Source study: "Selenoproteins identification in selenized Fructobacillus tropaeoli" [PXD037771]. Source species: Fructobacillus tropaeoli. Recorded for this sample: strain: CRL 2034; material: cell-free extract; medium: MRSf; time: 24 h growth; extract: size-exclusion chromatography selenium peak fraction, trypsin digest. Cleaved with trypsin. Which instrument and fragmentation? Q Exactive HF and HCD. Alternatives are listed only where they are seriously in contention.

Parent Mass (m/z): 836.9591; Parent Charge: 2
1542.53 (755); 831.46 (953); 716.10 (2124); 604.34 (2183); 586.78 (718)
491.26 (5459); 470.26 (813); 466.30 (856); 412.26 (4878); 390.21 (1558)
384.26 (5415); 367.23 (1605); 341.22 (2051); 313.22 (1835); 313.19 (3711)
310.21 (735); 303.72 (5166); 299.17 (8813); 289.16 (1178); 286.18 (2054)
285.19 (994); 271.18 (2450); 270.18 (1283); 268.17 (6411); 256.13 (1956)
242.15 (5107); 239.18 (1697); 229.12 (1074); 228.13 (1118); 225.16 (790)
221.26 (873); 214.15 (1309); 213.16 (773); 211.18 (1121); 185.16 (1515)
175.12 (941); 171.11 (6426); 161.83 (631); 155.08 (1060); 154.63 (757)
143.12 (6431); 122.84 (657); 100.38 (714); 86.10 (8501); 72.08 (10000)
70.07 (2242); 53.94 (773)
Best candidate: AVAGIVEAMNLITTNR [0.99]
Modified residues: none; Molecular formula: C71H125N21O23S; Calculated monoisotopic mass: 1671.8978 Da; Error: +3.5 ppm; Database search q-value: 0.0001; Source protein: Amino acid ABC transporter substrate-binding protein (FTRO_0041350, A0A3F3H1B6); Measured neutral mass: 1671.904 Da
Peak annotations: 72.08 is imm. V, 299.17 is b4, 86.10 is imm. L/I, 143.12 is a2, 171.11 is b2, 491.26 is y4, 384.26 is a5, 242.15 is b3, 412.26 is b5, 271.18 is a4, 604.34 is y5, 341.22 is internal NLI, 390.21 is y3, 185.16 is internal IV-CO, 214.15 is a3, 270.18 is internal GIV, 289.16 is y2, 228.13 is internal NL, 229.12 is internal VE, 831.46 is y7, 175.12 is y1, 213.16 is internal IV